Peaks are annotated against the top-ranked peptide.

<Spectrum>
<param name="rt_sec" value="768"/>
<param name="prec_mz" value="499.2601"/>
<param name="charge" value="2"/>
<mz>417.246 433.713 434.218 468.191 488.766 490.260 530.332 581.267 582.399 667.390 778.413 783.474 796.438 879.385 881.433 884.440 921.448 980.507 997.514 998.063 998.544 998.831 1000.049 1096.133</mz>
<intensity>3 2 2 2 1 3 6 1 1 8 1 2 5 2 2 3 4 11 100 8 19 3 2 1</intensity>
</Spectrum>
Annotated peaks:
ion	m/z
precursor+	997.514
y5+	667.390
y4+	530.332
y6+	796.438
precursor-H2O++	490.260
y3+	417.246
b4+	468.191
b7++ M+1	434.218
b7++	433.713
b5+	581.267
y6-H2O+	778.413
Rank 1: SNEHIREL
Confidence: confident, 99%
Calculated monoisotopic mass: 996.4989 Da
Explained intensity: 69%
Cleavages seen: 5 of 7
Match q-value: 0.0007
Protein's organism: Homo sapiens
Residues the ladder does not order: S1-N2, R6-E7

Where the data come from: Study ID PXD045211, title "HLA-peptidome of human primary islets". Sample source (organism): Homo sapiens. Sample conditions: material: pancreatic islets; clinical group: non-diabetic donor; treatment: none (untreated); extract: HLA class I-bound peptides (W6/32 immunoprecipitation). Undigested sample; no protease applied. The spectra were recorded on timsTOF SCP.